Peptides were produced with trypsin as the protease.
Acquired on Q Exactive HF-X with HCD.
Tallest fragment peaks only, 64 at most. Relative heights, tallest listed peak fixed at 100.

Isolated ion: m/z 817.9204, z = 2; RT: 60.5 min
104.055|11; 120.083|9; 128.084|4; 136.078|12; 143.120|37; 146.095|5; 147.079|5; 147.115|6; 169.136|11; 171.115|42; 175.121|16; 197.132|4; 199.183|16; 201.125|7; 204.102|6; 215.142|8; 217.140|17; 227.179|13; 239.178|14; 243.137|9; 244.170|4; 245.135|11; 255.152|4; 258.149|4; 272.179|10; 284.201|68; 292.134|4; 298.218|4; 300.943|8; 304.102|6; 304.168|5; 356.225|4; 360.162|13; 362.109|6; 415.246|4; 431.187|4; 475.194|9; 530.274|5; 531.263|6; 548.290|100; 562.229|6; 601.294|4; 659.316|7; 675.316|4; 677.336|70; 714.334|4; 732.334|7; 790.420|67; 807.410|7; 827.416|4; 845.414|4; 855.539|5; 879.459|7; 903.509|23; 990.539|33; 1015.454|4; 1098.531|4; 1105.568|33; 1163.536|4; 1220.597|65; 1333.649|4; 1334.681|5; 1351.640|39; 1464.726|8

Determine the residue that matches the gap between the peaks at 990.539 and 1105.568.
The match is aspartate (D): gap 115.029, residue mass 115.027.

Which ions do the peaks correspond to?
104.055 → immonium M
120.083 → immonium F
143.120 → a2
171.115 → b2
175.121 → y1
199.183 → internal IL-CO
201.125 → internal SL
215.142 → internal IE-CO
217.140 → internal LM-CO
227.179 → internal IL
243.137 → internal IE
245.135 → internal LM
284.201 → b3
304.168 → y2
356.225 → internal LIE
360.162 → internal LMD
362.109 → internal MDD
415.246 → b4
431.187 → internal DDSL
475.194 → internal LMDD
530.274 → b5
531.263 → y4-NH3
548.290 → y4
677.336 → y5
732.334 → b7
790.420 → y6
827.416 → b8-H2O
845.414 → b8
903.509 → y7
990.539 → y8
1105.568 → y9
1220.597 → y10
1351.640 → y11
1464.726 → y12

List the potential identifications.
GILMDDSLIEPFER (99%)

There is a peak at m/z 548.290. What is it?
m/z 548.290 is identified as y4, representing the last 4 residues (PFER), charge 1+.

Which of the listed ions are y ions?
y1, y2, y4, y5, y6, y7, y8, y9, y10, y11 and y12.

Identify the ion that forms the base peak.
The ion at m/z 548.290 is y4, corresponding to the last 4 residues (PFER), charge 1+.